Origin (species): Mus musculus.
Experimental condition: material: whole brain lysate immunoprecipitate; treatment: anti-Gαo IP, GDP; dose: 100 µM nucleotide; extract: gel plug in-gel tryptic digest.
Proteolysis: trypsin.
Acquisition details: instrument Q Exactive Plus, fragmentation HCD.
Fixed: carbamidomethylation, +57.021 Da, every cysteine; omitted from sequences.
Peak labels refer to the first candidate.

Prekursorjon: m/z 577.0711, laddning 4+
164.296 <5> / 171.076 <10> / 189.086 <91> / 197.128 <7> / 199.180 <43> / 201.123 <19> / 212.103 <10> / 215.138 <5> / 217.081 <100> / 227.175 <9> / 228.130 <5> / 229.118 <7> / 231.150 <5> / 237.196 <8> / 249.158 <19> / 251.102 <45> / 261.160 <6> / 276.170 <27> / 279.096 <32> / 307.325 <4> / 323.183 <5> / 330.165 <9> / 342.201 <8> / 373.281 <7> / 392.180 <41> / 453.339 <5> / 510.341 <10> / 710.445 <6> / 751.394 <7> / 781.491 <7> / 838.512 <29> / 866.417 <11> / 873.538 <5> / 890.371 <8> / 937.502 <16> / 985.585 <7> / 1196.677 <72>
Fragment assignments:
ion	m/z
y3	373.281
y4	510.341
y6	710.445
y7	781.491
y8	838.512
y9	985.585
y11	1196.677
b2	217.081
b3	330.165
a2	189.086
int. IL-CO	199.180
int. SL	201.123
int. PN	212.103
int. IL	227.175
int. LD	229.118
int. DY-CO	251.102
int. LF	261.160
int. FK	276.170
int. DY	279.096
int. ILD	342.201
int. LDY	392.180
Sequence: SEILDYLFKPNFGASLHILK (prob. 0.90)
Elemental formula: C110H169N25O29 | Calculated monoisotopic mass: 2304.2518 Da | Share of listed intensity explained: 82% | Protein's organism: Mus musculus | Measured neutral mass: 2304.255 Da | Residues the ladder does not order: S1-E2, L4-K9, P10-N11, S15-L16, I18-K20